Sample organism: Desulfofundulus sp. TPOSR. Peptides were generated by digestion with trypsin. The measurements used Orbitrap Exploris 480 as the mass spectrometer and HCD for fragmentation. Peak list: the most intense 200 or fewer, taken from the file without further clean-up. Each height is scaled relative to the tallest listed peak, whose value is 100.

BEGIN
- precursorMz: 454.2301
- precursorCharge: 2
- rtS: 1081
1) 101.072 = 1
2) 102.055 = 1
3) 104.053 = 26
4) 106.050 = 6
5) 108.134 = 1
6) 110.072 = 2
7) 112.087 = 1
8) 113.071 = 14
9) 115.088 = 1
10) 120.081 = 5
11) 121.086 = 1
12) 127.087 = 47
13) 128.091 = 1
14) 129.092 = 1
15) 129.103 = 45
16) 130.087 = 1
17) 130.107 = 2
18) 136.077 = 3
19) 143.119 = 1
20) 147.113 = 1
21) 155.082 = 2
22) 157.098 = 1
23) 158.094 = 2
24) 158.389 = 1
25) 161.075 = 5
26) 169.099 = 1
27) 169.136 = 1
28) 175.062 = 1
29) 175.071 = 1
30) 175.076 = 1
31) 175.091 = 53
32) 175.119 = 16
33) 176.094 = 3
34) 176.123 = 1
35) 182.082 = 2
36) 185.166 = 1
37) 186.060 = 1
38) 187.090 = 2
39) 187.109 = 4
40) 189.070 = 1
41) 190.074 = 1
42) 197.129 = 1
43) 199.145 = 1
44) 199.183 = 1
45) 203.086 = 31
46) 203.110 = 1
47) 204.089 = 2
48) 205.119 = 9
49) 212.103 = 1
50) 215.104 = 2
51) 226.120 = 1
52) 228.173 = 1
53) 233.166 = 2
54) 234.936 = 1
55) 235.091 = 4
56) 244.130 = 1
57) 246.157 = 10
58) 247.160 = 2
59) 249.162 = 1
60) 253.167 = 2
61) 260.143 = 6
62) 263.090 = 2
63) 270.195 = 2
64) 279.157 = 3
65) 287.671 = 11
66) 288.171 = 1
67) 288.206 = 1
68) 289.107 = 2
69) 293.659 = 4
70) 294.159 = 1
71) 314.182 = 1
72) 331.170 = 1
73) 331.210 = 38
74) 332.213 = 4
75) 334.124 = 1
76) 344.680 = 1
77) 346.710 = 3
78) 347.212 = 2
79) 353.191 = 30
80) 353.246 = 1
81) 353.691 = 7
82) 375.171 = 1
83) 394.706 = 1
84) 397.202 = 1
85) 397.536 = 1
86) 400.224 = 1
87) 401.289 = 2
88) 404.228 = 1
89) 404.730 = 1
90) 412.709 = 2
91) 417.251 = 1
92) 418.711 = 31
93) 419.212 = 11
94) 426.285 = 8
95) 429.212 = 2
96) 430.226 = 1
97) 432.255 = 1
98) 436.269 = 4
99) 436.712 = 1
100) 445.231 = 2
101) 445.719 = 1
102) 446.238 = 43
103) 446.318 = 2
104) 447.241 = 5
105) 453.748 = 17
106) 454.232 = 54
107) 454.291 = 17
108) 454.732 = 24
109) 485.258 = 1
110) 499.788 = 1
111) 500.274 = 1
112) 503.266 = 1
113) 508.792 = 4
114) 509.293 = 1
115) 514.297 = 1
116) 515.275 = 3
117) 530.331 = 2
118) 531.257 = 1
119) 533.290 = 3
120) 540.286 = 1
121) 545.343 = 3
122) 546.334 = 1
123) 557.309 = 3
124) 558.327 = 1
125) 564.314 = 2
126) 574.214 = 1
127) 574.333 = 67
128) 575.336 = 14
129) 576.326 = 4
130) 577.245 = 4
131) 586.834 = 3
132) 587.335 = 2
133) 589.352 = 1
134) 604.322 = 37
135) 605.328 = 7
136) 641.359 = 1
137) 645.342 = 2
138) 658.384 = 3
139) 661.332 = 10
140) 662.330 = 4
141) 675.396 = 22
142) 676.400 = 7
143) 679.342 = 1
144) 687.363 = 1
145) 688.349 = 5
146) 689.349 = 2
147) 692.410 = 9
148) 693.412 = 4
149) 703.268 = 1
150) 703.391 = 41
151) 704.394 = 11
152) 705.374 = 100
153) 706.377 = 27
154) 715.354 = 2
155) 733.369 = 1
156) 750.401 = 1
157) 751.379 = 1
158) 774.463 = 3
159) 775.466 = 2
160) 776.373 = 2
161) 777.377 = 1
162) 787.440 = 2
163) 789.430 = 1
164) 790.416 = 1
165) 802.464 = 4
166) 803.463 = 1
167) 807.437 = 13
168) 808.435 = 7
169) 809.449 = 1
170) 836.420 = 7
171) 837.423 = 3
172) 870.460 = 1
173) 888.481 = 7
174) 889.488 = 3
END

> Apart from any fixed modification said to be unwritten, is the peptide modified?
No, none to report.

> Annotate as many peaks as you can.
y1 +R 175.119 | y3 +GV 331.210 | y4 +D 446.238 | y5 +K 574.333 | y5(2+) 287.671 | y6 +M 705.374 | y6(2+) 353.191 | y7 +M 836.420 | y7(2+) 418.711 | b2 +AM 203.086 | b3 +M 334.124 | b5 +KD 577.245 | y1-NH3 158.094 | y3-NH3 314.182 | y4-NH3 429.212 | y5-NH3 557.309 | y5-NH3(2+) 279.157 | y6-H2O 687.363 | y6-NH3 688.349 | y6-NH3(2+) 344.680 | a2 175.091 | prec-NH3(2+) 445.719 | prec(2+) 454.232 | internal-GV-CO 129.103 | internal-GV 157.098 | internal-KD 244.130 | internal-MK 260.143 | internal-MM 263.090 | internal-MKD 375.171 | imm M 104.053 | imm R-NH3 112.087 | internal-GV-CO M+1 130.107 | a2 M+1 176.094 | y1 M+1 176.123 | b2 M+1 204.089 | y5(2+) M+1 288.171 | y3 M+1 332.213 | y6(2+) M+1 353.691 | y7(2+) M+1 419.212 | y4 M+1 447.241 | prec(2+) M+1 454.732 | y5 M+1 575.336 | y6-NH3 M+1 689.349 | y6 M+1 706.377 | y7 M+1 837.423

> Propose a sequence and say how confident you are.
AMMKDGVR - almost certain

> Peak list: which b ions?
b2, b3 and b5.

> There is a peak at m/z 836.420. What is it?
That peak, m/z 836.420, is y7: the last 7 residues (MMKDGVR), charge 1+.

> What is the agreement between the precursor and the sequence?
From the calculated m/z, 454.2280, an error of +4.5 ppm follows.